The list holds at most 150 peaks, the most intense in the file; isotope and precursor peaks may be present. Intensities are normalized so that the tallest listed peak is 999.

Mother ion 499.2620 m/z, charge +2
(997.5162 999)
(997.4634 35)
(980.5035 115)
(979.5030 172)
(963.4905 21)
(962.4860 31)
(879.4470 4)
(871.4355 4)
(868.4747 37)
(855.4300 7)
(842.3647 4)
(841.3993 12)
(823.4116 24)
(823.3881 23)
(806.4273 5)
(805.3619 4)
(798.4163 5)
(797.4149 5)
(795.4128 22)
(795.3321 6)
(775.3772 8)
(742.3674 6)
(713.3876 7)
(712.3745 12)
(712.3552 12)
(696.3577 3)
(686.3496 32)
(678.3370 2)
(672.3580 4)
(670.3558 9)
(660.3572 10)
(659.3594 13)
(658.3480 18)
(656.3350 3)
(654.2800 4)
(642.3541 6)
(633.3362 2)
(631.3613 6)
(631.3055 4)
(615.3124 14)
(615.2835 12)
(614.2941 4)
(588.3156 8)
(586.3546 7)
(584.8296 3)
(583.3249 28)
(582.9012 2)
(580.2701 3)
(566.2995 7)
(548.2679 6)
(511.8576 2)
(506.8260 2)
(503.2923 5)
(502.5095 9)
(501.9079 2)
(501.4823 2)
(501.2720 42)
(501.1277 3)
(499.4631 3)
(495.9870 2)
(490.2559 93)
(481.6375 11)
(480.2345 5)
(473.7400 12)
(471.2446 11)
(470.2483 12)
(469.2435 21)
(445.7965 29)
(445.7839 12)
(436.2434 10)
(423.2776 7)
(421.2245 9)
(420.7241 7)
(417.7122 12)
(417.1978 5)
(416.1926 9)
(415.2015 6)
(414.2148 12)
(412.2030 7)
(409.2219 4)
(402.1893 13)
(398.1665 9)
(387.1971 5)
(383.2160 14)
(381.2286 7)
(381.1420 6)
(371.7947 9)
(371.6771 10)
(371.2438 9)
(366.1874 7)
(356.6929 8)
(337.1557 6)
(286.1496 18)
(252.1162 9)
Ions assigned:
383.2160 y_3 +AHR
583.3249 y_5 +IS
712.3745 y_6 +E
356.6929 y_6^2+
868.4747 y_7 +R
286.1496 b_2 +ER
415.2015 b_3 +E
615.3124 b_5 +IS
686.3496 b_6 +A
823.4116 b_7 +H
412.2030 b_7^2+
366.1874 y_3-17
566.2995 y_5-17
398.1665 b_3-17
387.1971 a_3
795.4128 a_7
490.2559 p-18^2+
997.5162 p
Top candidate: EREISAHR (near certain, 99%)
Mods: none | Calculated mass: 996.5101 Da | Error: -0.6 ppm | Protein's organism: Caulobacter vibrioides | Precursor neutral mass: 996.509 Da | Stretches of unproven order: I4-S5

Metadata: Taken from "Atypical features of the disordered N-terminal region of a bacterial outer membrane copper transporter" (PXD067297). The sample originates from Caulobacter vibrioides NA1000. Sample details: strain: NA1000; medium: PYE. For digestion, trypsin was used. MS used: timsTOF Pro.